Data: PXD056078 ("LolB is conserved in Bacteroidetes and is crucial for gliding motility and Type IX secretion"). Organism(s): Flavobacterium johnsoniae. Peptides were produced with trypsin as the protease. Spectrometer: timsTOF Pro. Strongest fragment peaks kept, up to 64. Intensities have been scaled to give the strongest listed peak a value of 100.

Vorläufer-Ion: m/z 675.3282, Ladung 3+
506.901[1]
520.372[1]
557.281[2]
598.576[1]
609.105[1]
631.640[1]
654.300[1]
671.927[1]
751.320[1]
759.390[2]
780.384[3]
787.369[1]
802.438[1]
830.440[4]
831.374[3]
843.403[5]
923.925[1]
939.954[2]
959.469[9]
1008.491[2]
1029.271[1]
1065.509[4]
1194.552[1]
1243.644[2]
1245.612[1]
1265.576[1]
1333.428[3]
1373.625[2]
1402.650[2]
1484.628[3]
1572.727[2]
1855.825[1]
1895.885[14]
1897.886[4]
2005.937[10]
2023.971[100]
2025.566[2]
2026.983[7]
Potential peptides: {"KHNLEHAEGPMGFSNLDK": 0.90}
Modified residues: none
Theoretical neutral mass: 2022.9582 Da
Mass error: +2.3 ppm
Bonds covered: 8 of 17
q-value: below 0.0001
Residues the ladder does not order: H2-E5, G12-K18
Identified fragments: 2023.971: precursor, 1895.885: y17, 959.469: b8, 1065.509: y10, 830.440: b7, 780.384: y7, 557.281: b10++, 1402.650: y13, 1008.491: y9, 759.390: b6, 802.438: a7, 1194.552: y11, 1265.576: y12